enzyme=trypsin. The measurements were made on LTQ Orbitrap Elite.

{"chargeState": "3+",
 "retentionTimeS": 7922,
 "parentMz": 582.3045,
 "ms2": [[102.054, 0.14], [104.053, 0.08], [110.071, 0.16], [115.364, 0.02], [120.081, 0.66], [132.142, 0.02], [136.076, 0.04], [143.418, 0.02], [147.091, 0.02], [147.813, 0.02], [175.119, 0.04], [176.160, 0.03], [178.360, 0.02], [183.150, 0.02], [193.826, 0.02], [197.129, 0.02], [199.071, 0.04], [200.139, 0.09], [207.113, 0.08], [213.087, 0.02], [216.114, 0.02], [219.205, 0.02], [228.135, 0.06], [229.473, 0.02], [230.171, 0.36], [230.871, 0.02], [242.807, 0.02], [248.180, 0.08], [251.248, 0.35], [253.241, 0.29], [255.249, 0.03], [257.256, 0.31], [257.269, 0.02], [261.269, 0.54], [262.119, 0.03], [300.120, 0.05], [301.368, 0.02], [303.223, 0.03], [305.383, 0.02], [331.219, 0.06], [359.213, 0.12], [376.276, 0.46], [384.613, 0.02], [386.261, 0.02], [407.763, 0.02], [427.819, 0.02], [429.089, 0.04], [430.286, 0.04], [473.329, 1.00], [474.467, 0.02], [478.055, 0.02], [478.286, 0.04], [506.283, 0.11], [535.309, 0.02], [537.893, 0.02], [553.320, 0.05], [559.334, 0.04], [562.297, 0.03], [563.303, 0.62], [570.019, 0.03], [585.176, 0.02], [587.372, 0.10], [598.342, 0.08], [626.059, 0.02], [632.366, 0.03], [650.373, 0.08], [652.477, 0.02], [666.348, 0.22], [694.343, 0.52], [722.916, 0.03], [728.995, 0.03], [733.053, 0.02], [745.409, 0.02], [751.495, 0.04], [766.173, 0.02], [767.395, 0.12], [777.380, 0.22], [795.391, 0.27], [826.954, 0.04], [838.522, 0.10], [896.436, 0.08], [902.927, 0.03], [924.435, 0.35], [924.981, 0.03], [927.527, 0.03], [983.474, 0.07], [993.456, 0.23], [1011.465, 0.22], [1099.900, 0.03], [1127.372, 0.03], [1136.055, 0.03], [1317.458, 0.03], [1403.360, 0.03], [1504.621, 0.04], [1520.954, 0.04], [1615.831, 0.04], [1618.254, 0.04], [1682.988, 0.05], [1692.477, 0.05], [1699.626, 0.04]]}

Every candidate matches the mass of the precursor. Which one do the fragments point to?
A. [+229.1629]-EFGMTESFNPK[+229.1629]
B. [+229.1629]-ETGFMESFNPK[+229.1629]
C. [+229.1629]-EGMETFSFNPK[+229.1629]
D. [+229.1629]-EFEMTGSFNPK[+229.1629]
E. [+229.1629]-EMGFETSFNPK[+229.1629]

Best fit: A
Count of matched b and y ions: 10 for A, 7 for B, 7 for C, 7 for D and 7 for E.

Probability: 0.99
Annotated peaks:
102.054 → Imm-E
104.053 → Imm-M
120.081 → Imm-F
230.171 → intact tag
262.119 → internal-FN
331.219 → a1
359.213 → b1
376.276 → y1
473.329 → y2
478.286 → a2
506.283 → b2
535.309 → a3
563.303 → b3
587.372 → y3
666.348 → a4
694.343 → b4
767.395 → a5
777.380 → b5-H2O
795.391 → b5
896.436 → a6
924.435 → b6
983.474 → a7
993.456 → b7-H2O
1011.465 → b7